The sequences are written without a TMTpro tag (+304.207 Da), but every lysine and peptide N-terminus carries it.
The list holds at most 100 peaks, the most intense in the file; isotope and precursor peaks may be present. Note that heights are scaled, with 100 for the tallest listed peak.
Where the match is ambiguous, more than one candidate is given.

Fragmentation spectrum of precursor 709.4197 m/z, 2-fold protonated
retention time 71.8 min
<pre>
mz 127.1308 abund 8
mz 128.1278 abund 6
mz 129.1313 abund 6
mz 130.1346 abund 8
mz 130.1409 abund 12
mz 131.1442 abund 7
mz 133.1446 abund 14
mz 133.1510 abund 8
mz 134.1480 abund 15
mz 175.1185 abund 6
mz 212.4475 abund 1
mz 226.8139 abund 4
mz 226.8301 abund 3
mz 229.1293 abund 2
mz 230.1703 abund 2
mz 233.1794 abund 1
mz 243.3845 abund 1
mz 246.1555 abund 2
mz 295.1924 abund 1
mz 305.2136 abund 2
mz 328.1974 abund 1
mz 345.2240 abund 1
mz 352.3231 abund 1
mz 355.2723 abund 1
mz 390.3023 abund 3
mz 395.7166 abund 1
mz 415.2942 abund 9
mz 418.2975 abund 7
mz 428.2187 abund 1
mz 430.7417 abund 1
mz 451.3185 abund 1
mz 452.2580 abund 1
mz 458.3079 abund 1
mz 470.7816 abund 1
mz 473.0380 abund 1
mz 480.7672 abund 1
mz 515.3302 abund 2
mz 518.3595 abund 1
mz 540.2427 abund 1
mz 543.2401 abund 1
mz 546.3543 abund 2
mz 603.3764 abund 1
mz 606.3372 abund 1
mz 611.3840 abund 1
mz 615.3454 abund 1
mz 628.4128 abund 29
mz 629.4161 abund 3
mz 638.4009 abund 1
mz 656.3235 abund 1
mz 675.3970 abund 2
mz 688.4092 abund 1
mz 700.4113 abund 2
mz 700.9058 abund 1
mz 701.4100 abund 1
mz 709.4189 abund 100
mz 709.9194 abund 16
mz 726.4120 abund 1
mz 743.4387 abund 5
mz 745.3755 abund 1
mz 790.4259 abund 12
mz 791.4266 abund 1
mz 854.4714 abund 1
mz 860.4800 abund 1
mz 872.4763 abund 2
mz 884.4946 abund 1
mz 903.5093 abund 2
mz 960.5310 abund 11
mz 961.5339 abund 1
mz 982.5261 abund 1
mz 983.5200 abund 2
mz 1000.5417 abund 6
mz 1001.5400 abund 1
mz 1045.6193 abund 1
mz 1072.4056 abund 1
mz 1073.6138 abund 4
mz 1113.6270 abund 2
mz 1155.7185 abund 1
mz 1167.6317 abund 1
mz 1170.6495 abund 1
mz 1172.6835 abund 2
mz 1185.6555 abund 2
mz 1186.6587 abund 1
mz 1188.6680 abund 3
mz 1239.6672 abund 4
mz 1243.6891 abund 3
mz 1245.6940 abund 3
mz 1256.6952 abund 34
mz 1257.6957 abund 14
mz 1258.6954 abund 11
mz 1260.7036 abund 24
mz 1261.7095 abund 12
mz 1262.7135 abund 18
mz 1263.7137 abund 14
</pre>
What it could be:
  LQEDLGLVAR [99%]
PTMs: only the fixed ones
Molecular formula: C56[13C]7H109N15[15N]2O19
Monoisotopic mass: 1416.8261 Da
Precursor error: -0.9 ppm
Bond coverage: 9 of 9
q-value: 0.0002
Source protein: DNA ligase (ligA, Q6MRL9)
Organism: Bdellovibrio bacteriovorus
Precursor neutral mass: 1416.825 Da
Residues whose order the peaks leave open: none
Annotated peaks: 175.1185 (y1), 246.1555 (y2), 345.2240 (y3), 458.3079 (y4), 515.3302 (y5), 628.4128 (y6), 743.4387 (y7), 872.4763 (y8), 1000.5417 (y9), 418.2975 (b1), 546.3543 (b2), 675.3970 (b3), 790.4259 (b4), 903.5093 (b5), 960.5310 (b6), 1073.6138 (b7), 1172.6835 (b8), 229.1293 (y2-17), 328.1974 (y3-17), 611.3840 (y6-17), 726.4120 (y7-17), 854.4714 (y8-18), 982.5261 (y9-18), 983.5200 (y9-17), 390.3023 (a1), 518.3595 (a2), 1045.6193 (a7), 700.4113 (prec-18^2), 709.4189 (prec^2), 305.2136 (intact tag), 127.1308 (reporter), 128.1278 (reporter), 129.1313 (reporter), 130.1346 (reporter), 130.1409 (reporter), 131.1442 (reporter), 133.1446 (reporter), 133.1510 (reporter), 134.1480 (reporter), 629.4161 (y6+i), 709.9194 (prec^2+i), 791.4266 (b4+i), 961.5339 (b6+i), 1001.5400 (y9+i)

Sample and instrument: Origin (species): Bdellovibrio bacteriovorus HD100. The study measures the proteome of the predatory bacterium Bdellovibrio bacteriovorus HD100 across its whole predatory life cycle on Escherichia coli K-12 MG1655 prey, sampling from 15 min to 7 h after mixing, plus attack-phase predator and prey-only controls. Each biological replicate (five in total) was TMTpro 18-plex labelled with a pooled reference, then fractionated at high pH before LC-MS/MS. Experimental condition: strain: HD100 and K-12 MG1655; material: cell pellet; genotype: wild type; medium: Ca/HEPES buffer. Digested with trypsin. The experiment used Orbitrap Fusion Lumos as its mass spectrometer.